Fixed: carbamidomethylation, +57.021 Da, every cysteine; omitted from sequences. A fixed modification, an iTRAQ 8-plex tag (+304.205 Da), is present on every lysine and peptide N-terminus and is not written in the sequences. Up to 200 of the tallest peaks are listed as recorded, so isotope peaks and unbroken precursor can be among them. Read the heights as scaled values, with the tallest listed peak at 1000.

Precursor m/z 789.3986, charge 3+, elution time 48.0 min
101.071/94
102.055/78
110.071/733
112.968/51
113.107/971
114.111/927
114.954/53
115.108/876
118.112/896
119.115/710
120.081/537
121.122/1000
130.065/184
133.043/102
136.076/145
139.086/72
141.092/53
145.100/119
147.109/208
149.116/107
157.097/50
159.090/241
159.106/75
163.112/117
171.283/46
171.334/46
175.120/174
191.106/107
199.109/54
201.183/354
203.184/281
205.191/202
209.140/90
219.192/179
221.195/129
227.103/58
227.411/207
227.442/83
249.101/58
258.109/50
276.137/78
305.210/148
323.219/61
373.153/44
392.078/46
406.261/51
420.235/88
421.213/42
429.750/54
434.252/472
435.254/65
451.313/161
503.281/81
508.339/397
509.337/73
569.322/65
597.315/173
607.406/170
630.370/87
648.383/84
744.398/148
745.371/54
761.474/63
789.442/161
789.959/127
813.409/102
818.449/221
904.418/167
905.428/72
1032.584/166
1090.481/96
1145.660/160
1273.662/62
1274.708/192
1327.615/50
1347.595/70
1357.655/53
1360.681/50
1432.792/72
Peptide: EYFCWEGAFQHVGK 0.99
Modifications: only the fixed ones; Elemental formula: C96[13C]14H156N26[15N]2O28S; Monoisotopic mass: 2365.1775 Da; Precursor mass error: -1.5 ppm; Share of listed intensity explained: 60%; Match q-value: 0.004; Observed mass: 2365.174 Da; Residues the ladder does not order: E6-A8, F9-H11
Annotation: 451.313 [y1], 508.339 [y2], 607.406 [y3], 434.252 [b1], 597.315 [b2], 744.398 [b3], 904.418 [b4], 1090.481 [b5], 1347.595 [b8], 406.261 [a1], 569.322 [a2], 258.109 [EGA internal], 101.071 [imm(Q)], 102.055 [imm(E)], 110.071 [imm(H)], 133.043 [imm(C(cam))], 136.076 [imm(Y)], 159.090 [imm(W)], 305.210 [intact tag], 113.107 [reporter ion], 114.111 [reporter ion], 115.108 [reporter ion], 118.112 [reporter ion], 119.115 [reporter ion], 121.122 [reporter ion], 435.254 [b1 M+1], 905.428 [b4 M+1]

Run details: Organism(s): Capra hircus. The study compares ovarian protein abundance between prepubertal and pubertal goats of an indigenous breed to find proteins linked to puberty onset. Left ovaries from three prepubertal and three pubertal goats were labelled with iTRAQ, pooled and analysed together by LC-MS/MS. Sample details: strain: Anhui white goat; material: ovary; itraq mix: prepubertal and pubertal ovaries. The proteins had been digested by trypsin. Instrument of acquisition: Q Exactive HF.